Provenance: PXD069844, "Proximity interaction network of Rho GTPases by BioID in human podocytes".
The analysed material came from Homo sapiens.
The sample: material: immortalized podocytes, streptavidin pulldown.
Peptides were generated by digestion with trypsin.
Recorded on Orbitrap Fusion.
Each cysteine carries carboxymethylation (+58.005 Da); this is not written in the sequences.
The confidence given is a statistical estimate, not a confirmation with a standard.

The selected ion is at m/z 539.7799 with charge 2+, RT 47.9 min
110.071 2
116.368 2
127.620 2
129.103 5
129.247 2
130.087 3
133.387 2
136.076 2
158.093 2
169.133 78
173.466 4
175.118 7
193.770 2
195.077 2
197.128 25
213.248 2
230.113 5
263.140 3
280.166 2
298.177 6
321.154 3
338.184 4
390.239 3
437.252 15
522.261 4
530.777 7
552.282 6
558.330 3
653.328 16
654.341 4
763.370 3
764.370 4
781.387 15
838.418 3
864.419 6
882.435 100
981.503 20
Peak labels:
y1: 175.118
y2: 338.184
y3: 437.252
y4: 552.282
y5: 653.328
y6: 781.387
y7: 882.435
y8: 981.503
b2: 197.128
b3: 298.177
y1-NH3: 158.093
y2-NH3: 321.154
y6-H2O: 763.370
y7-H2O: 864.419
b3-H2O: 280.166
a2: 169.133
prec-H2O^2: 530.777
int(TQ): 230.113
int(VY): 263.140
Y immonium: 136.076
ID: PVTQTDVYR
Confidence: confident
Bond coverage: 8 of 8
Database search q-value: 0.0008
Precursor neutral mass: 1077.545 Da